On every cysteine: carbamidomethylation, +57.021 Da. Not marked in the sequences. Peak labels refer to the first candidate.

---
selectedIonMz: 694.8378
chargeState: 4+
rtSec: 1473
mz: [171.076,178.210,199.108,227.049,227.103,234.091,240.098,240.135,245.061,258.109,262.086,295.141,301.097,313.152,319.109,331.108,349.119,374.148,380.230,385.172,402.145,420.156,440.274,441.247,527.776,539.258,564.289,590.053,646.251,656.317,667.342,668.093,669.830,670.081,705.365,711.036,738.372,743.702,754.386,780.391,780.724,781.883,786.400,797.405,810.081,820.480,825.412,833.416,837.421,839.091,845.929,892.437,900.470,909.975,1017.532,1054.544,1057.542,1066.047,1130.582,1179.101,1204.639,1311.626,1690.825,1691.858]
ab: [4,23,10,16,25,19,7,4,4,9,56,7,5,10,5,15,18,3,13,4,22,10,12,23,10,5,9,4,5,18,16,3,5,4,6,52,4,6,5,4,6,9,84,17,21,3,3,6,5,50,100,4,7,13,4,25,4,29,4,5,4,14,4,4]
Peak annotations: 440.274 [y3+ +HRK], 900.470 [y7+], 1054.544 [y9+ +PG], 527.776 [y9++], 1311.626 [y11+ +PC], 656.317 [y11++], 797.405 [y14++ +PGK], 845.929 [y15++ +P], 564.289 [y15+++], 909.975 [y16++ +K], 1017.532 [y18++ +SQ], 1066.047 [y19++ +P], 711.036 [y19+++], 1179.101 [y21++ +PE], 786.400 [y21+++], 810.081 [y22+++ +A], 839.091 [y23+++ +S], 892.437 [y24+++ +C], 262.086 [b2+ +TC], 349.119 [b3+ +S], 420.156 [b4+ +A], 646.251 [b6+ +PE], 781.883 [b15++], 837.421 [y15-NH3++], 1057.542 [y19-NH3++], 331.108 [b3-H2O+], 402.145 [b4-H2O+], 234.091 [a2+], 199.108 [int(PE-CO)], 227.103 [int(PE)], 295.141 [int(PSQ-H2O)], 301.097 [int(CSA-H2O)], 313.152 [int(PSQ)], 319.109 [int(CSA)], 380.230 [int(KPPG)], 385.172 [int(SAPE)], 441.247 [int(PSQK)], 667.342 [int(PEPSQK)]
Shortlist: {"TCSAPEPSQKPPGKPCPGPAYEHRK": 0.99}
PTMs: only the fixed ones; Chemical formula: C119H186N36O37S2; Monoisotopic mass: 2775.3221 Da; Explained intensity: 83%; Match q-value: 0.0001; Organism: Macaca mulatta; Precursor neutral mass: 2775.322 Da

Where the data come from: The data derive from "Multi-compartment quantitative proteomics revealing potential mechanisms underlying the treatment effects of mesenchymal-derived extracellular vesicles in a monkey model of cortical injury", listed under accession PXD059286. Sample organism: Macaca mulatta. The sample: material: depleted plasma; health: cortical injury of primary motor cortex; time: 14 days after injury (before second infusion). Digestion was done with trypsin. MS2 spectra: HCD, acquired on Orbitrap Fusion Lumos.